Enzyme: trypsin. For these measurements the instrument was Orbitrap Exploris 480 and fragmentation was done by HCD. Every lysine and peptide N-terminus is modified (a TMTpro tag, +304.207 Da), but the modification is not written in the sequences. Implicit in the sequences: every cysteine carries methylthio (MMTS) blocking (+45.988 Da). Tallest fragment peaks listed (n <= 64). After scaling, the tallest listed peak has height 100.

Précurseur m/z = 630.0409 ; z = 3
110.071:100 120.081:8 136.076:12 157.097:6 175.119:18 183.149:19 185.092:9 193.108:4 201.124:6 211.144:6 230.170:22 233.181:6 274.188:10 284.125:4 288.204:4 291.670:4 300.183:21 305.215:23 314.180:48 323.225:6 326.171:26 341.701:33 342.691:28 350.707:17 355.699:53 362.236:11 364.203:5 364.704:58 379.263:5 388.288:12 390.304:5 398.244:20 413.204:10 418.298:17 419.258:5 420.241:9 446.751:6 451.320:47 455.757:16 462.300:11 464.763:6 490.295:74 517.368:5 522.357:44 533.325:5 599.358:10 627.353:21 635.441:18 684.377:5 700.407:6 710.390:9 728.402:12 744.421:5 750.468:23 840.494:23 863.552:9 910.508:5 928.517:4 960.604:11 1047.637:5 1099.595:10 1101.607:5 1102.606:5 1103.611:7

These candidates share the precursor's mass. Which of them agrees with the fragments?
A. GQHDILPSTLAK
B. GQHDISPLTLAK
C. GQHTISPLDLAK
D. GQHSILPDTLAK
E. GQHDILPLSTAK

C
Matched b and y ions: 7 for A, 7 for B, 15 for C, 7 for D and 6 for E.

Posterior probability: 99%
Annotation: immonium H = 110.071, b2 = 490.295, b4^2+ = 364.704, b4-H2O^2+ = 355.699, b3^2+ = 314.180, y1 = 451.320, y2 = 522.357, internal-PLD = 326.171, y4 = 750.468, intact tag = 305.215, b3 = 627.353, internal-PL-CO = 183.149, y3 = 635.441, b6-H2O^2+ = 455.757, b4 = 728.402, b1 = 362.236, y6 = 960.604, a2 = 462.300, a3 = 599.358, internal-SPLD = 413.204, b4-H2O = 710.390, y5 = 863.552, internal-SP = 185.092, internal-IS = 201.124, internal-PL = 211.144, internal-SP-CO = 157.097, a4 = 700.407, b6^2+ = 464.763, b6-H2O = 910.508, y7 = 1047.637, b6 = 928.517